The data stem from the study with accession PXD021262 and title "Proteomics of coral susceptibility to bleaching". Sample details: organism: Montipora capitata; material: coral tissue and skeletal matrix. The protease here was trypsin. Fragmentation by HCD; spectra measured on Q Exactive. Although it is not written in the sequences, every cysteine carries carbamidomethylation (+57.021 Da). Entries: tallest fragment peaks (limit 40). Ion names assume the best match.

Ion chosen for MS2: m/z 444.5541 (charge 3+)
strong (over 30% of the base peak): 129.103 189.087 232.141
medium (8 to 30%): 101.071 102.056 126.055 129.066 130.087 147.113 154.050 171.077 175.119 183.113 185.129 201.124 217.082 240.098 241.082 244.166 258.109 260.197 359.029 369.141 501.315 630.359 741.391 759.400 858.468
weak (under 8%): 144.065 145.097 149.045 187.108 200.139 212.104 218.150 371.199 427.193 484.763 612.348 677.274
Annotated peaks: y1 +K at 147.113 | y2 +P at 244.166 | y4 +TR at 501.315 | y5 +E at 630.359 | y6 +E at 759.400 | y7 +V at 858.468 | b2 +SE at 217.082 | y1-18 at 129.103 | y1-17 at 130.087 | y5-18 at 612.348 | y6-18 at 741.391 | y6-18^2 at 371.199 | y8-18^2 at 484.763 | a2 at 189.087 | imm Q at 101.071 | imm E at 102.056
Peptide: SEEQVEETRPK, 99%
Chemical formula: C54H90N16O23 | Calculated monoisotopic mass: 1330.6365 Da | Error: +3.0 ppm | Observed mass: 1330.640 Da | Specificity: one end was not made by the enzyme | Order taken from the database: S1-E2, E3-Q4, T8-R9